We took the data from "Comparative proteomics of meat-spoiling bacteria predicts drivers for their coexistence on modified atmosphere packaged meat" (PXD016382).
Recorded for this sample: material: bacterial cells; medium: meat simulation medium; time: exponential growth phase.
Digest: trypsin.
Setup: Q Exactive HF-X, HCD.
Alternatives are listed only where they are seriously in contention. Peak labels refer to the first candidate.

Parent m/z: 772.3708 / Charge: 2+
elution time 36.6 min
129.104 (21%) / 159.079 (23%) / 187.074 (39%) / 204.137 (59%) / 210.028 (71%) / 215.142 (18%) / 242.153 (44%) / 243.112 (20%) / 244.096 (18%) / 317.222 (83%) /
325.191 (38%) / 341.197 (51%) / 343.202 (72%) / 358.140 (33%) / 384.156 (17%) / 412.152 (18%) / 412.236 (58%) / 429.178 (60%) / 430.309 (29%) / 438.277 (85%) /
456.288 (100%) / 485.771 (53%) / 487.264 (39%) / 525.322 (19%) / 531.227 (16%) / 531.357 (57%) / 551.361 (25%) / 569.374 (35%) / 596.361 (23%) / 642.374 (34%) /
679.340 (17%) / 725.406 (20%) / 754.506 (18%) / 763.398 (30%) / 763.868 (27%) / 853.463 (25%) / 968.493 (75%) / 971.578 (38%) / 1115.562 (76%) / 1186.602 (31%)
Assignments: 204.137: y2 +GK, 341.197: y3 +H, 412.236: y4 +A, 525.322: y5 +I, 596.361: y6 +A, 725.406: y7 +E, 853.463: y8 +Q, 968.493: y9 +D, 1115.562: y10 +F, 1186.602: y11 +A, 679.340: y13^2 +GN, 187.074: b2 +DA, 244.096: b3 +G, 358.140: b4 +N, 429.178: b5 +A, 129.104: y1-H2O, 412.152: b5-NH3, 159.079: a2, 243.112: AGN internal
Best hit: DAGNAFDQEAIAHGK [confident, 99%]
Mods: none
Elemental formula: C65H98N20O24
Error: +13.4 ppm
Matched intensity: 43%
Bonds covered: 12 of 14
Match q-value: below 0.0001
Measured neutral mass: 1542.727 Da
Stretches of unproven order: D1-A2, G14-K15